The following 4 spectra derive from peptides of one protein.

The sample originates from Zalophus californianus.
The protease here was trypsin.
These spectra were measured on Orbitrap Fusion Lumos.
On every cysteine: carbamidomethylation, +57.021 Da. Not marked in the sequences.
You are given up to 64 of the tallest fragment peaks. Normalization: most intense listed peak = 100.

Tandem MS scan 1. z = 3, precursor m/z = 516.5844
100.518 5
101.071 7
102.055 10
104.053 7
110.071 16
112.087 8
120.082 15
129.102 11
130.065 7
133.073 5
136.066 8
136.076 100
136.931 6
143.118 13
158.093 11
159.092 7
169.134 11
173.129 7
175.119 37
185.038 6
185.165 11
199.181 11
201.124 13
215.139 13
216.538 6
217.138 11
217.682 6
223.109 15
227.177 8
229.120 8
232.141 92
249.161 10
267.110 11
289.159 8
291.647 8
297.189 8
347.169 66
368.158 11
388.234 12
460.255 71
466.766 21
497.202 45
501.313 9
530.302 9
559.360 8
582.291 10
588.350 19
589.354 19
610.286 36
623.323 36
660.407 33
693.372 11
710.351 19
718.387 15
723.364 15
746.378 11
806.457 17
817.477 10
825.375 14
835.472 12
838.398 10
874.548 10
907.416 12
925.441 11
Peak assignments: 175.12 y1+; 232.14 y2+; 347.17 y3+; 460.26 y4+; 623.32 y5+; 710.35 y6+; 825.38 y7+; 368.16 b3+; 497.20 b4+; 610.29 b5+; 723.36 b6+; 838.40 b7+; 925.44 b8+; 158.09 y1-NH3+; 582.29 y10-NH3++; 907.42 b8-H2O+; 199.18 int. LL-CO; 201.12 int. LD-CO; 227.18 int. LL; 229.12 int. LD; 267.11 int. EH; 102.06 immonium E; 110.07 immonium H; 112.09 immonium R-NH3; 136.08 immonium Y
Potential peptides:
1. TEHELLDSYIDGR, 0.99

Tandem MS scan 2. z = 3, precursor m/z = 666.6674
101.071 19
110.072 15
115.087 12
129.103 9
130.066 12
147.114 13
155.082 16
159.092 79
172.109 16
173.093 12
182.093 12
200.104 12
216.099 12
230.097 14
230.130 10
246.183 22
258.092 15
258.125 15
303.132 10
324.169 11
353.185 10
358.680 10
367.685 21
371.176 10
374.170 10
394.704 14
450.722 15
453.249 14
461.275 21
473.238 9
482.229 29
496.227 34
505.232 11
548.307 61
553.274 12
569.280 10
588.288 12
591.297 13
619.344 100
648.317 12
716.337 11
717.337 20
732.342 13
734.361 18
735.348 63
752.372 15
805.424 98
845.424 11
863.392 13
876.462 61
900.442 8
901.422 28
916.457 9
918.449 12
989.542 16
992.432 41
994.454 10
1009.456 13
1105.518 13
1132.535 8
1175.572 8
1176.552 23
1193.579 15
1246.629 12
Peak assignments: 147.11 y1+; 246.18 y2+; 461.28 y4+; 548.31 y5+; 619.34 y6+; 805.42 y7+; 876.46 y8+; 989.54 y9+; 1246.63 y11+; 200.10 b2+; 752.37 b8+; 1009.46 b10+; 505.23 b10++; 1193.58 b12+; 129.10 y1-H2O+; 394.70 y7-NH3++; 182.09 b2-H2O+; 453.25 b5-H2O+; 591.30 b6-NH3+; 648.32 b7-NH3+; 324.17 b7-H2O++; 734.36 b8-H2O+; 735.35 b8-NH3+; 367.69 b8-H2O++; 992.43 b10-NH3+; 496.23 b10-H2O++; 1105.52 b11-NH3+; 1175.57 b12-H2O+; 1176.55 b12-NH3+; 588.29 b12-H2O++; 717.34 b14-NH3++; 101.07 a1+; 172.11 a2+; 155.08 int. TA-H2O; 173.09 int. TA; 216.10 int. SQ; 230.10 int. PC-CO; 230.13 int. AW-CO; 258.09 int. PC; 258.13 int. AW; 303.13 int. SSQ; 371.18 int. PCL; 374.17 int. ASSQ; 110.07 immonium H; 159.09 immonium W
Potential peptides:
1. QAVTAHGSPCLAWASSQVK, 0.99

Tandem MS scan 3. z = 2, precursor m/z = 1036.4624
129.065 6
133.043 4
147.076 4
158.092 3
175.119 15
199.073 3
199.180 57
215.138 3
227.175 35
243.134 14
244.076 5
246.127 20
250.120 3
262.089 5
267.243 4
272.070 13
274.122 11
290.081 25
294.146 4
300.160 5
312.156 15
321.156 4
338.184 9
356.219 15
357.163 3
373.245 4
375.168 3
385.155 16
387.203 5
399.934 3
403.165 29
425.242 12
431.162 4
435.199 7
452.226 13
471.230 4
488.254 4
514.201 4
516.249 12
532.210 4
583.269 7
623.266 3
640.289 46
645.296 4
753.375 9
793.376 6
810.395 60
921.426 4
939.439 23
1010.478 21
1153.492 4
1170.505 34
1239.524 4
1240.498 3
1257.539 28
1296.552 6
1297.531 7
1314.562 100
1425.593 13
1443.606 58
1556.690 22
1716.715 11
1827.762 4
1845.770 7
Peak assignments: 175.12 y1+; 338.18 y2+; 452.23 y3+; 583.27 y4+; 640.29 y5+; 753.38 y6+; 810.40 y7+; 939.44 y8+; 1010.48 y9+; 1170.51 y10+; 1257.54 y11+; 1314.56 y12+; 1443.61 y13+; 1556.69 y14+; 1716.72 y15+; 1845.77 y16+; 227.18 b2+; 356.22 b3+; 516.25 b4+; 158.09 y1-NH3+; 321.16 y2-NH3+; 435.20 y3-NH3+; 623.27 y5-NH3+; 793.38 y7-NH3+; 921.43 y8-H2O+; 1153.49 y10-NH3+; 1239.52 y11-H2O+; 1240.50 y11-NH3+; 1296.55 y12-H2O+; 1297.53 y12-NH3+; 1425.59 y13-H2O+; 1827.76 y16-H2O+; 199.18 a2+; 488.25 a4+; 215.14 int. IE-CO; 243.13 int. IE; 246.13 int. CL-CO; 262.09 int. EC-CO; 272.07 int. EC-H2O; 274.12 int. CL; 290.08 int. EC; 385.16 int. IEC-H2O; 403.17 int. IEC; 532.21 int. ECLE; 133.04 immonium C(cam)
Potential peptides:
1. LIECLEGSCAEGLGMNYR, 0.99

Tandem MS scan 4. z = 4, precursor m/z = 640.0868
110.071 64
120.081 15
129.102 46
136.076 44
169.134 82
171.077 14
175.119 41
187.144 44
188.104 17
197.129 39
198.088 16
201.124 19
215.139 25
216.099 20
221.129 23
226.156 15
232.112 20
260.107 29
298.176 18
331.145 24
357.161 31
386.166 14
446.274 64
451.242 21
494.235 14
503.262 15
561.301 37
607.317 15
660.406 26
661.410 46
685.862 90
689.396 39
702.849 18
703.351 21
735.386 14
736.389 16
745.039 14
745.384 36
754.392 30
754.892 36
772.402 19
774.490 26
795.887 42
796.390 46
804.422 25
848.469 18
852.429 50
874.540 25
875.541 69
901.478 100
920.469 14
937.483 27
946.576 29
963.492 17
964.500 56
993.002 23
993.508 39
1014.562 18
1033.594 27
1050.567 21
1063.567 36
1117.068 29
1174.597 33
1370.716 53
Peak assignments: 175.12 y1+; 446.27 y4+; 561.30 y5+; 689.40 y6+; 804.42 y7+; 901.48 y8+; 451.24 y8++; 1014.56 y9+; 1174.60 y10+; 1370.72 y12+; 685.86 y12++; 754.39 y13++; 503.26 y13+++; 993.00 y17++; 1117.07 y19++; 745.04 y19+++; 226.16 b2+; 937.48 b8+; 1050.57 b9+; 745.38 y13-H2O++; 169.13 int. PV-CO; 197.13 int. PV; 201.12 int. VT; 232.11 int. VC-CO; 260.11 int. VC; 298.18 int. PVT; 357.16 int. PVC; 110.07 immonium H; 120.08 immonium F; 136.08 immonium Y; 754.89 y13++ M+1; 993.51 y17++ M+1
Potential peptides:
1. KPVTFSNYIHPVCLPDKDTAVR, 0.99

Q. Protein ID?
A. Prothrombin (F2, A0A6P9EW85).

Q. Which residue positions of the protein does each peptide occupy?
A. LIECLEGSCAEGLGMNYR (101-118), QAVTAHGSPCLAWASSQVK (226-244), TEHELLDSYIDGR (351-363), KPVTFSNYIHPVCLPDKDTAVR (470-491).

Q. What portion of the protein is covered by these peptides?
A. Sequence coverage is 12% (72 of 622 residues).